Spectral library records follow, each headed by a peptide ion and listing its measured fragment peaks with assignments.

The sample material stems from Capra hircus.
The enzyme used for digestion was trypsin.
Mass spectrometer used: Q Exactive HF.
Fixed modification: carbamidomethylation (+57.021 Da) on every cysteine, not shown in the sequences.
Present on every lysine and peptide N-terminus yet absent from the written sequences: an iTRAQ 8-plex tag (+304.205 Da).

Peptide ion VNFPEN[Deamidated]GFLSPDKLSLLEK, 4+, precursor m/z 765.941
```
(102.055, 6) = immonium E
(110.072, 15)
(139.086, 13)
(141.093, 14)
(143.108, 6)
(145.100, 10)
(147.109, 25)
(149.117, 10)
(153.108, 6)
(157.098, 5)
(173.128, 7) = int. LS-CO
(199.108, 13) = int. PE-CO
(201.123, 9) = int. LS
(201.183, 31)
(203.184, 39)
(205.190, 20)
(213.087, 7) = int. PD
(219.194, 33)
(221.194, 30)
(223.202, 18)
(227.102, 21) = int. PE
(227.429, 8)
(234.125, 5)
(305.209, 33) = tag ion
(342.127, 5) = int. PEN[Deamidated]
(376.237, 5)
(388.281, 7)
(399.153, 14)
(404.276, 50) = b1
(451.313, 37) = y1
(489.328, 5)
(490.325, 9) = a2
(500.219, 9)
(517.318, 6)
(518.226, 10)
(518.319, 100) = b2
(522.355, 6)
(562.345, 10) = y2-H2O
(576.327, 5)
(580.356, 28) = y2
(637.396, 30) = a3
(645.383, 10) = int. PDK
(647.392, 5) = b3-H2O
(665.253, 6)
(665.389, 84) = b3
(693.441, 21) = y3
(719.980, 9) = y7++
(758.469, 7) = int. PDKL
(776.441, 5)
(806.520, 9) = y4
(826.019, 21) = y9++
(827.495, 6)
(845.497, 6) = int. PDKLS
(869.530, 16) = y10++
(891.487, 11) = b5
(893.555, 15) = y5
(1028.610, 6)
(1063.525, 17) = b7
(1085.628, 5) = y14++
(1210.606, 12) = b8
(1346.786, 9)
(1347.822, 5)
(1433.798, 5)
(2885.008, 5)
```
Conf.: highly likely

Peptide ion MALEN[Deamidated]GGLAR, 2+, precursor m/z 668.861
```
(104.053, 2) = immonium M
(112.087, 4) = immonium R-NH3
(139.087, 4)
(141.090, 3)
(141.103, 2)
(143.108, 3)
(145.100, 7)
(147.109, 6)
(149.116, 3)
(158.093, 8) = y1-NH3
(159.104, 2)
(163.112, 3)
(175.119, 31) = y1
(185.127, 2) = int. AL
(201.183, 14)
(203.184, 7)
(205.190, 6)
(219.193, 5)
(221.194, 2)
(228.134, 5) = int. GGL
(229.130, 10) = y2-NH3
(230.077, 3) = int. N[Deamidated]GG
(246.156, 3) = y2
(285.092, 2)
(289.104, 6)
(299.171, 3) = int. GGLA
(304.225, 3)
(305.210, 6)
(315.165, 2)
(341.108, 2)
(342.214, 3) = y3-NH3
(399.236, 2) = y4-NH3
(408.255, 6) = a1
(416.262, 2) = y4
(426.199, 2)
(436.250, 27) = b1
(454.192, 3)
(455.271, 2)
(456.257, 6) = y5-NH3
(473.283, 100) = y5
(479.293, 3) = a2
(499.262, 4)
(507.287, 16) = b2
(542.304, 10)
(553.278, 3)
(570.301, 7)
(571.284, 7) = y6-NH3
(588.310, 30) = y6
(592.376, 2) = a3
(620.372, 7) = b3
(699.342, 3) = y7-H2O
(717.353, 8) = y7
(749.413, 6) = b4
(830.436, 8) = y8
(864.441, 6) = b5
(901.473, 17) = y9
(911.453, 3)
(978.485, 7) = b7
(1032.515, 34)
(1118.534, 3)
(1188.604, 3)
(1190.599, 3)
(1194.615, 4)
(1196.633, 3)
```
Conf.: almost certain

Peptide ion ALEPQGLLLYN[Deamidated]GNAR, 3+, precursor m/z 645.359
```
(101.071, 3) = immonium Q
(102.055, 7) = immonium E
(110.071, 10)
(112.087, 3) = immonium R-NH3
(136.076, 22) = immonium Y
(139.086, 3)
(141.093, 3)
(143.120, 4)
(145.100, 4)
(147.109, 6)
(149.116, 3)
(158.092, 7) = y1-NH3
(175.119, 19) = y1
(186.088, 4) = int. QG
(198.123, 5) = int. PQ-CO
(199.180, 8) = int. LL-CO
(201.182, 5)
(203.183, 3)
(209.092, 6)
(219.192, 5)
(221.195, 4)
(226.119, 24) = int. PQ
(227.175, 4) = int. LL
(229.130, 5) = y2-NH3
(246.156, 4) = y2
(249.159, 4)
(266.114, 3)
(283.140, 26) = int. PQG
(284.196, 3) = int. GLL
(287.099, 4) = int. N[Deamidated]GN
(305.209, 6)
(337.150, 3)
(343.171, 5) = y3-NH3
(348.250, 3) = a1
(358.134, 3) = int. N[Deamidated]GNA
(368.229, 4)
(376.246, 50) = b1
(396.224, 3) = int. PQGL
(400.193, 5) = y4-NH3
(401.206, 3)
(417.220, 63) = y4
(422.244, 3)
(450.756, 12)
(451.249, 5)
(461.334, 8) = a2
(486.244, 3)
(489.329, 40) = b2
(514.233, 4)
(515.220, 12) = y5-NH3
(532.247, 44) = y5
(590.378, 12) = a3
(617.373, 3)
(618.372, 100) = b3
(664.361, 5)
(678.287, 5) = y6-NH3
(695.310, 46) = y6
(715.426, 3) = b4
(808.394, 23) = y7
(843.480, 6) = b5
(900.505, 39) = b6
(921.480, 13) = y8
(985.588, 5)
(1013.585, 10) = b7
(1091.583, 6) = y10
```
Conf.: almost certain